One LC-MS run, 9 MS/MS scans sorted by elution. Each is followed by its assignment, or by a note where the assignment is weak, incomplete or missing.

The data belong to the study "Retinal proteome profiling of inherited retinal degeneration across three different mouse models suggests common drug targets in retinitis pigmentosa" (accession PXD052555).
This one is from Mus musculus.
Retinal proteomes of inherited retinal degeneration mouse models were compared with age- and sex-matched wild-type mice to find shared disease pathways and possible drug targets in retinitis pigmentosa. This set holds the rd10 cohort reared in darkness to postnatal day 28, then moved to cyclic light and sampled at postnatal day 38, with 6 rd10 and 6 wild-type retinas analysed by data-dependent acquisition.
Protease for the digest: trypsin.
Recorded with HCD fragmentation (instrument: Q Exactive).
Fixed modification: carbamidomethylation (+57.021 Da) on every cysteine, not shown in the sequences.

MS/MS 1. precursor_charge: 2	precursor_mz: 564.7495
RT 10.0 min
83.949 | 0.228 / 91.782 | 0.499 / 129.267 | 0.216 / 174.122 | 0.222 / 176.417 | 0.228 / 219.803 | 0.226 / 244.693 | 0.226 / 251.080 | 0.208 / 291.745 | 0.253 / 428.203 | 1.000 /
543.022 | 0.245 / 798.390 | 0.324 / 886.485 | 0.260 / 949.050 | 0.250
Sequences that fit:
1) QDSDEPGPQR 60%
2) something else 40%
Ion assignments: y7 at 798.390

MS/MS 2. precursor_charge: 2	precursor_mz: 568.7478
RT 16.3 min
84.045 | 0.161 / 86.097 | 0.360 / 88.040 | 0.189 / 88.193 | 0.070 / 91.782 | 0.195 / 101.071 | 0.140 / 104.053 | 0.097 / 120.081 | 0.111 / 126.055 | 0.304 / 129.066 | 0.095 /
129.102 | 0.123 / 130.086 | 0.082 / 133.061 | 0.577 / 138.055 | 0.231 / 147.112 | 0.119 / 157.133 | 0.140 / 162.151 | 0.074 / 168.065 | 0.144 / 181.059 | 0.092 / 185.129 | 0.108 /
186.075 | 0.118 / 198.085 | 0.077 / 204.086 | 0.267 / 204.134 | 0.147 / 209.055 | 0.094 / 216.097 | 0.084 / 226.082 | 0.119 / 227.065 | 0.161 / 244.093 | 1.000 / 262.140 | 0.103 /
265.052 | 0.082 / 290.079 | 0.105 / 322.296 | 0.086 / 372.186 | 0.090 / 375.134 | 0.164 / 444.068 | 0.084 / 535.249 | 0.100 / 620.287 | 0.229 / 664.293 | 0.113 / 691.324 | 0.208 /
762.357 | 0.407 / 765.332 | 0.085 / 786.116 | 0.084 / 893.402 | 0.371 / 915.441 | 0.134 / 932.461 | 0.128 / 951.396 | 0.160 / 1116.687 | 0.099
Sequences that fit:
1) DQMAATEQDK 99%
Ion assignments: imm E-H2O at 84.045; a1 at 88.040; imm Q at 101.071; imm M at 104.053; y1-H2O at 129.102; y1-NH3 at 130.086; y1 at 147.112; a2 at 216.097; b2-H2O at 226.082; b2-NH3 at 227.065; b2 at 244.093; y2 at 262.140; y3-H2O at 372.186; b3 at 375.134; y5 at 620.287; y6 at 691.324; y7 at 762.357; y8 at 893.402

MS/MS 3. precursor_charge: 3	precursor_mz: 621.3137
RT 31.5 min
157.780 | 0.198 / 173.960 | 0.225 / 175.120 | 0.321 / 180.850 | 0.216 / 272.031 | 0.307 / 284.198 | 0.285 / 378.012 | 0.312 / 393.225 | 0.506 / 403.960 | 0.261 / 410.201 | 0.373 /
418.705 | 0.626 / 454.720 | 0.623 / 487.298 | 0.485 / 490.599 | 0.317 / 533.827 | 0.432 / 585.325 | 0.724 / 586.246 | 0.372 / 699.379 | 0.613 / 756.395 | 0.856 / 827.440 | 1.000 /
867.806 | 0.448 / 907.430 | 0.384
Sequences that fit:
1) LREHGNEAQAGPDAALGR 90%
Ion assignments: y1 at 175.120; b7 2+ at 418.705; y5 at 487.298; y7 at 699.379; y8 at 756.395; y9 at 827.440; b8 at 907.430

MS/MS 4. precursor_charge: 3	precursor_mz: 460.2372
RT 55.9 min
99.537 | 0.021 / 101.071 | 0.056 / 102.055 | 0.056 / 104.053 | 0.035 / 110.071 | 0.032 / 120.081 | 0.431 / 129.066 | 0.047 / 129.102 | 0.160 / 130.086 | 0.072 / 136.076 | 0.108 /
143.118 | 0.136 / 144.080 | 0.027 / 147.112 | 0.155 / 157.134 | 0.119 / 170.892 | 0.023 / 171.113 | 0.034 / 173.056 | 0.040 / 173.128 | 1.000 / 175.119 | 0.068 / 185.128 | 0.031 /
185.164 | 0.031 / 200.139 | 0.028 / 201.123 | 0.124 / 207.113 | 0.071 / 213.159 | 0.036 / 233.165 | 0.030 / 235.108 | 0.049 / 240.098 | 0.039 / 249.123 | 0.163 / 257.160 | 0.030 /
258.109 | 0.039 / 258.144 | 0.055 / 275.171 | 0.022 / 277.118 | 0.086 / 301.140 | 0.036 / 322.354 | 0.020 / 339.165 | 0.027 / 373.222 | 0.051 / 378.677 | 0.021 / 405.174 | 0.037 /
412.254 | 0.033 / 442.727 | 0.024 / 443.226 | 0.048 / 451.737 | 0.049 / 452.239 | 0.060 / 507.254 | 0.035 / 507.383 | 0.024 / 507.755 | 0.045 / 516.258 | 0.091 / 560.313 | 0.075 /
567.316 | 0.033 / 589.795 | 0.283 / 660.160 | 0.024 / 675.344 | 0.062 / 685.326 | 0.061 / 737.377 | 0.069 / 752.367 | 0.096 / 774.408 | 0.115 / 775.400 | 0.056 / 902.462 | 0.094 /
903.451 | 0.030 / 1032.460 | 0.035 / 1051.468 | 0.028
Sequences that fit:
1) SLFEQVDREQK 99%
Ion assignments: imm Q at 101.071; imm E at 102.055; imm F at 120.081; y1-H2O at 129.102; y1-NH3 at 130.086; y1 at 147.112; a2 at 173.128; b2 at 201.123; internal EQ-H2O at 240.098; internal FE-CO at 249.123; y2-H2O at 257.160; internal EQ at 258.109; y2-NH3 at 258.144; y2 at 275.171; internal FE at 277.118; internal FEQ at 405.174; y7-H2O 2+ at 442.727; y7-NH3 2+ at 443.226; y7 2+ at 451.737; y8-H2O 2+ at 507.254; y8 2+ at 516.258; y4 at 560.313; y9 2+ at 589.795; y5 at 675.344; y6 at 774.408; y7 at 902.462

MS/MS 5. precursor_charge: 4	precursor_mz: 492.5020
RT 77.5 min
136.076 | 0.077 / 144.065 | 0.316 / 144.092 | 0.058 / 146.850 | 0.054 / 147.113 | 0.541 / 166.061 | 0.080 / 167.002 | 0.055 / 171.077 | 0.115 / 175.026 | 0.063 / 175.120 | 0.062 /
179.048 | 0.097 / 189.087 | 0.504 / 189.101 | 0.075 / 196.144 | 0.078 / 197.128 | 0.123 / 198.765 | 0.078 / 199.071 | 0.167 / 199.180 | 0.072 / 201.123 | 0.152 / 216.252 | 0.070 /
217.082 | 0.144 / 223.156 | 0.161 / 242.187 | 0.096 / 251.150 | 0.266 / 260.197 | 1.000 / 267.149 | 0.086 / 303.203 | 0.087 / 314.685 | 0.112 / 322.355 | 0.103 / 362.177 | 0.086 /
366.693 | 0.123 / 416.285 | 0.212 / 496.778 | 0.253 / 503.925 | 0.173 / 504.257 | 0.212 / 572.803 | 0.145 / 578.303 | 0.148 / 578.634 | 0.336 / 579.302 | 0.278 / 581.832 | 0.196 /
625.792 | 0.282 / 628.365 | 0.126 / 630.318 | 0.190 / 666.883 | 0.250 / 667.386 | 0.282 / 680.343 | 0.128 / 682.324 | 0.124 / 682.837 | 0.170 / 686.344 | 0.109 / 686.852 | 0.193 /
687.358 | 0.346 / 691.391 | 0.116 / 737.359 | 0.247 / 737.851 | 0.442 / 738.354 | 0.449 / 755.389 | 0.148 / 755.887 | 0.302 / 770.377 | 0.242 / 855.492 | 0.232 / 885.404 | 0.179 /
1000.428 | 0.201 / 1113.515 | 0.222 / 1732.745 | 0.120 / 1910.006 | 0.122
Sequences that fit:
1) DTQLHLDDALRGQEDLK 99%
Ion assignments: y1 at 147.113; a2 at 189.087; b2-H2O at 199.071; b2 at 217.082; y2-H2O at 242.187; y2 at 260.197; y13 3+ at 503.925; y4 at 504.257; y10 2+ at 572.803; y11 2+ at 630.318; y12 2+ at 686.852; y13 2+ at 755.389

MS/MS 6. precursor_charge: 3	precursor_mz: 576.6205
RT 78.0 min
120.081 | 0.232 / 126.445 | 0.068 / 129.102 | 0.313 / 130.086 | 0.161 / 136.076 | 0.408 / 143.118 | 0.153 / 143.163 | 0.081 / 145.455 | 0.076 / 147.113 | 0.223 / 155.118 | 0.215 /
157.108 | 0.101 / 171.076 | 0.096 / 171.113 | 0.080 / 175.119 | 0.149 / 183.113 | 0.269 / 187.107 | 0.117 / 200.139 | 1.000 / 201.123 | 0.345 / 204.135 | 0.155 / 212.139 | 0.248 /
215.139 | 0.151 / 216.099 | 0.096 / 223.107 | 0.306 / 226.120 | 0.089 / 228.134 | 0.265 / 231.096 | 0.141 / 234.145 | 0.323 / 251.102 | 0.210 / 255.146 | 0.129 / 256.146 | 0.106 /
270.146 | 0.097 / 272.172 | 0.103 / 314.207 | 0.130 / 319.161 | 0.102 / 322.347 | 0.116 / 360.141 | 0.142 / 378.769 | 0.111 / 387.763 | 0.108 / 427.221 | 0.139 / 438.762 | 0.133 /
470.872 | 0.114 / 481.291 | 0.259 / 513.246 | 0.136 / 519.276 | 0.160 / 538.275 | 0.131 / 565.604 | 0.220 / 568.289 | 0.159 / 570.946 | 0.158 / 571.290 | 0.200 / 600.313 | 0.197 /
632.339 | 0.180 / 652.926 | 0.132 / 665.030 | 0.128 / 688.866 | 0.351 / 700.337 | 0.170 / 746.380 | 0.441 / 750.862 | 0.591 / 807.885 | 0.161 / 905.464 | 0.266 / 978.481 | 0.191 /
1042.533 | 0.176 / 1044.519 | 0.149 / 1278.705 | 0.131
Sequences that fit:
1) NLTEEVHSLNEEVSK 99%
Ion assignments: y1-H2O at 129.102; y1-NH3 at 130.086; y1 at 147.113; a2 at 200.139; b2 at 228.134; y2 at 234.145; internal TEE at 360.141; y9-NH3 2+ at 513.246; precursor-NH3 3+ at 570.946; y10 2+ at 571.290; y12 2+ at 700.337; y13 2+ at 750.862; y8 at 905.464

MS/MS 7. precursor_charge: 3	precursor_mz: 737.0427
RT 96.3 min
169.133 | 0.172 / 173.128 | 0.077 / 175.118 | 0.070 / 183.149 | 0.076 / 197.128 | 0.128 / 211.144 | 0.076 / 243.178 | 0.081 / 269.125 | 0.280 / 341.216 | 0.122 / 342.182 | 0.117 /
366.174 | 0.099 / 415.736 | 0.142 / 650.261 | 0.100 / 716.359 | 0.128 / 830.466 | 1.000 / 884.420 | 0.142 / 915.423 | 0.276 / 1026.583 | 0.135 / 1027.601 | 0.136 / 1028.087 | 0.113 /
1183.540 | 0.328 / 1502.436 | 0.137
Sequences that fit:
1) VPPFNSSGEPGNPVPLVAESSK 60%
2) something else 40%
Ion assignments: a2 at 169.133; internal PL-CO at 183.149; b2 at 197.128; internal PL at 211.144; internal PGN at 269.125; internal PPF at 342.182; y8 2+ at 415.736; y8 at 830.466; b9 at 915.423; y10 at 1026.583; b12 at 1183.540

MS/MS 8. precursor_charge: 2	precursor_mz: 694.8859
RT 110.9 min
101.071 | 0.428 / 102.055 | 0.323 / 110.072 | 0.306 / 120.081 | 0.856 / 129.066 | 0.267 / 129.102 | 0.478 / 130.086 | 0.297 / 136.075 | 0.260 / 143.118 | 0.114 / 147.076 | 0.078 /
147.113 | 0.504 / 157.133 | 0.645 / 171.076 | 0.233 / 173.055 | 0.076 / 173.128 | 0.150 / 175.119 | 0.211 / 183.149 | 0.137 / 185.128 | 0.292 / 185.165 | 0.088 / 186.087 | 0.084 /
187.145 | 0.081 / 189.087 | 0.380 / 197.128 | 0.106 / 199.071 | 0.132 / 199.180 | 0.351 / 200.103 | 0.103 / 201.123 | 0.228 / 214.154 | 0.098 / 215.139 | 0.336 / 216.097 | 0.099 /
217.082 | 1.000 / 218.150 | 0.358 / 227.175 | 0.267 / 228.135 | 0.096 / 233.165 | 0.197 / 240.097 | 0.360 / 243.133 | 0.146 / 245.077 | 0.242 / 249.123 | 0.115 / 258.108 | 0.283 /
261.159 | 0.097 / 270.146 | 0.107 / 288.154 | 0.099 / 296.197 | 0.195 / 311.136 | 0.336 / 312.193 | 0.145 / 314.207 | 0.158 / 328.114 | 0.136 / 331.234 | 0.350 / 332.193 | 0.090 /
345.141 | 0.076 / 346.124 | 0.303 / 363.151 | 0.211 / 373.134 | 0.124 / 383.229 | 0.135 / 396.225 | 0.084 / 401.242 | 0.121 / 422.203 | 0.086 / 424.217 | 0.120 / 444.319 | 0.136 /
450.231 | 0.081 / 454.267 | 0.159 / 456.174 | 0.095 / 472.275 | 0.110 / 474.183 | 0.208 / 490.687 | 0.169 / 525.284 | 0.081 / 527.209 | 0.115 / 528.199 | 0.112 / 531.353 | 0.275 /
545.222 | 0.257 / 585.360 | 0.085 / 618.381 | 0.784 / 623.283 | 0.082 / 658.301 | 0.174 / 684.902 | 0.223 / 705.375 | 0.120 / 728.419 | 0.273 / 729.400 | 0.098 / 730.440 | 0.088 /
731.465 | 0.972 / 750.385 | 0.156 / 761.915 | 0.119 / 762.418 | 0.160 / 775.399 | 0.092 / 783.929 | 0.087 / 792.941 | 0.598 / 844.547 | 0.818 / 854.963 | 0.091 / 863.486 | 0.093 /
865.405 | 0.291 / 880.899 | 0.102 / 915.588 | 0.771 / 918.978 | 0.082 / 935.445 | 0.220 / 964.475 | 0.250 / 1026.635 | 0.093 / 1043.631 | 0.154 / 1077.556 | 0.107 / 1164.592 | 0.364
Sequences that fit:
1) TDEQALLSSILAK 99%
Ion assignments: imm Q at 101.071; imm E at 102.055; y1-H2O at 129.102; y1-NH3 at 130.086; y1 at 147.113; a2 at 189.087; b2-H2O at 199.071; y2-NH3 at 201.123; b2 at 217.082; y2 at 218.150; internal LSS-H2O at 270.146; internal LSS at 288.154; y3-NH3 at 314.207; b3-H2O at 328.114; y3 at 331.234; b3 at 346.124; internal DEQ at 373.134; internal LLSS at 401.242; y4 at 444.319; b4-H2O at 456.174; b4 at 474.183; b5-H2O at 527.209; b5-NH3 at 528.199; y5 at 531.353; b5 at 545.222; y6 at 618.381; b6 at 658.301; y7 at 731.465; y8 at 844.547; y9 at 915.588

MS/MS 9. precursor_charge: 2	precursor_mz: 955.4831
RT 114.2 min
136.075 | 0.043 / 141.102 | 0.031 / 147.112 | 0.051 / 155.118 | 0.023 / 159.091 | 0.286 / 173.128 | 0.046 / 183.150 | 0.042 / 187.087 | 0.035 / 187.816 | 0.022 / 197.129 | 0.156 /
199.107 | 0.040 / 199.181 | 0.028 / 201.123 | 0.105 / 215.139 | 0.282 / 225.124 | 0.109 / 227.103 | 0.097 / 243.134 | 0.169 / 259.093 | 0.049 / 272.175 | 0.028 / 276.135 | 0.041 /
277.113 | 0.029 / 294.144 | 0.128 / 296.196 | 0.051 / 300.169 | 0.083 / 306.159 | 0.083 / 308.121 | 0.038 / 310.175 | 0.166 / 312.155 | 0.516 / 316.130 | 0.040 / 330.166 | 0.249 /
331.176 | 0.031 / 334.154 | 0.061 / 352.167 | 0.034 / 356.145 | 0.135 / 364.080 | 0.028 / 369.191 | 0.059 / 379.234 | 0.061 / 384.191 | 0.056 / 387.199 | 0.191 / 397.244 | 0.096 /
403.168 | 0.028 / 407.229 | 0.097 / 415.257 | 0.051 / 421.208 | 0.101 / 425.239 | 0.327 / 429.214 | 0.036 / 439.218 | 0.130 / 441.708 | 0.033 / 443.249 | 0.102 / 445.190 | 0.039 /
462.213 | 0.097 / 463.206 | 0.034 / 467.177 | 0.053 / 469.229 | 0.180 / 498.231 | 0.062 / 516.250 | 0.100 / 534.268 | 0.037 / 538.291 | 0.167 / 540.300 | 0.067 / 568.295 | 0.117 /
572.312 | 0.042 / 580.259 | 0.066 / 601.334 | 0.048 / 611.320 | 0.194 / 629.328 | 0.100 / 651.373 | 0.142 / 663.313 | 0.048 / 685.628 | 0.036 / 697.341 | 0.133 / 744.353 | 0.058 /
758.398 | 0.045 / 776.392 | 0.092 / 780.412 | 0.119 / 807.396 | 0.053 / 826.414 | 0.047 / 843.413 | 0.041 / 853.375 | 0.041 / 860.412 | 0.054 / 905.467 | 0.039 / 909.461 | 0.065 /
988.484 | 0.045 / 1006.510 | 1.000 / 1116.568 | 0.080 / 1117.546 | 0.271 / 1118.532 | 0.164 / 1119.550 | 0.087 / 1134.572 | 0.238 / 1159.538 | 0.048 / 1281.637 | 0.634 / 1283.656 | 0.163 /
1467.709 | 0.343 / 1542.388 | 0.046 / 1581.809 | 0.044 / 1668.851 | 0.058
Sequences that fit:
1) EISLWFQPEELVEYK 99%
Ion assignments: imm Y at 136.075; y1 at 147.112; imm W at 159.091; internal IS-CO at 173.128; internal PE-CO at 199.107; internal IS at 201.123; a2 at 215.139; b2-H2O at 225.124; internal PE at 227.103; b2 at 243.134; internal EE at 259.093; internal LW-CO at 272.175; internal FQ at 276.135; internal LW at 300.169; internal WF-CO at 306.159; y2 at 310.175; b3-H2O at 312.155; b3 at 330.166; internal WF at 334.154; internal PEE at 356.145; a4 at 415.257; y3-H2O at 421.208; b4-H2O at 425.239; y3 at 439.218; b4 at 443.249; internal WFQ at 462.213; internal PEEL at 469.229; internal SLWF at 534.268; y4 at 538.291; internal PEELV at 568.295; a5 at 601.334; b5-H2O at 611.320; b5 at 629.328; y5 at 651.373; internal PEELVE at 697.341; b6 at 776.392; y6 at 780.412; y7 at 909.461; y8 at 1006.510; y9-NH3 at 1117.546; y9 at 1134.572; y10 at 1281.637; y11 at 1467.709